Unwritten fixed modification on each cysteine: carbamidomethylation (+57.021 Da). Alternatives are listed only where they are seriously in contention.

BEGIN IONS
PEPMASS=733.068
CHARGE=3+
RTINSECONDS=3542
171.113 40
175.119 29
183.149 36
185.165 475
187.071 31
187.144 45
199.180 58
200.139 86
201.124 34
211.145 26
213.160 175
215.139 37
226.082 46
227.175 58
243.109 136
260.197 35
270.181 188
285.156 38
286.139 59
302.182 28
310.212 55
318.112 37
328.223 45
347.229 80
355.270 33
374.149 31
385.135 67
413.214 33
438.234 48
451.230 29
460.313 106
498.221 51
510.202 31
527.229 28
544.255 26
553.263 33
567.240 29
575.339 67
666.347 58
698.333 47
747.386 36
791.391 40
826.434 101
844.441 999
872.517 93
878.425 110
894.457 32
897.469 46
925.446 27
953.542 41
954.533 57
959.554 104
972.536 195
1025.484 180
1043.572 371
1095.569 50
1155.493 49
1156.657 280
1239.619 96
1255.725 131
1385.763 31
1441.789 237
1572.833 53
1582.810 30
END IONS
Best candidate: IVGLNQMGEVIAKPGDDISLK
Assignment confidence: 99%
Elemental formula: C96H165N25O31S
Calculated mass: 2196.1824 Da
Order not fixed by the main ion series: I1-V2, L4-Q6, G8-E9, G15-D16, L20-K21
Marked peaks: y8 at 844.441; a2 at 185.165; y10 at 1043.572; y11 at 1156.657; y14 at 1441.789; y9 at 972.536; b3 at 270.181; b2 at 213.160; int. NQ at 243.109; y12 at 1255.725; y4 at 460.313; y8-H2O at 826.434; int. AK at 200.139; y3 at 347.229; y5 at 575.339; int. PGDD at 385.135; int. GEV at 286.139; y9-H2O at 954.533; y15 at 1572.833; int. PGDDI at 498.221; int. GL at 171.113; int. GLN at 285.156; int. MGE at 318.112; y7 at 747.386; y2 at 260.197; int. IS at 201.124; int. GLNQ at 413.214; int. NQM at 374.149; int. GE at 187.071; b9-NH3 at 925.446

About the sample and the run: Sample source (organism): Schistosoma mansoni. The sample: material: esophageal fragment; time: adult, 45 days after mouse infection. Proteins were proteolysed with trypsin.